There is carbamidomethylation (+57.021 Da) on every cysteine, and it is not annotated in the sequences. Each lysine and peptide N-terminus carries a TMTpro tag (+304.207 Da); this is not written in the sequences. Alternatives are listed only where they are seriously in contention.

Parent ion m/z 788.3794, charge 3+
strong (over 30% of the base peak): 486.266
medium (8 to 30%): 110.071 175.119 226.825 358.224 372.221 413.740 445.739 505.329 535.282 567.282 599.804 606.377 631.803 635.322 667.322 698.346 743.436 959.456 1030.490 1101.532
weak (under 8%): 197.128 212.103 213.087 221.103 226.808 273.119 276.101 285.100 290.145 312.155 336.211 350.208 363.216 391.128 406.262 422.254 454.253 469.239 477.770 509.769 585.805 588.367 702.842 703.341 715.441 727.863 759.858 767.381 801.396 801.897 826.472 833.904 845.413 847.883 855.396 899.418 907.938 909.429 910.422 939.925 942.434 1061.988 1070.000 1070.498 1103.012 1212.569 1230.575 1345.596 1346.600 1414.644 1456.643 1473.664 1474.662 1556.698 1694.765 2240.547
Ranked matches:
- TVTHM[Oxidation]QDEAANFPDPVDR, probability 0.99
Molecular formula: C94[13C]7H156N26[15N]2O35S | Mass error: -0.9 ppm | Share of listed intensity explained: 73% | Bond coverage: 15 of 17 | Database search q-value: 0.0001 | Stretches of unproven order: P13-D14, P15-V16
Interpreted peaks: 486.266: y4; 606.377: b3; 372.221: b4²⁺; 698.346: y6; 567.282: b7²⁺; 445.739: b5²⁺; 631.803: b8²⁺; 110.071: imm. H; 667.322: b9²⁺; 959.456: y8; 743.436: b4; 175.119: y1; 505.329: b2; 1030.490: y9; 1101.532: y10; 588.367: b3-H2O; 845.413: y7; 406.262: b1; 715.441: a4; 1346.600: y12 iso1; 1230.575: y11; 363.216: b4-H2O²⁺; 703.341: b10²⁺ iso1; 1345.596: y12; 509.769: b6²⁺; 759.858: b11²⁺; 469.239: y4-NH3; 1474.662: y13 iso1; 1473.664: y13; 702.842: b10²⁺; 1456.643: y13-NH3; 1556.698: y14-CH4SO; 290.145: y2; 1212.569: y11-H2O; 312.155: internal DPV; 826.472: b5-CH4SO; 273.119: y2-NH3; 276.101: internal M[Oxidation]Q; 197.128: internal PV; 942.434: y8-NH3; 391.128: internal M[Oxidation]QD; 213.087: internal PD; 285.100: internal HM[Oxidation]

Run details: Digestion enzyme: trypsin. MS instrument: Orbitrap Fusion Lumos.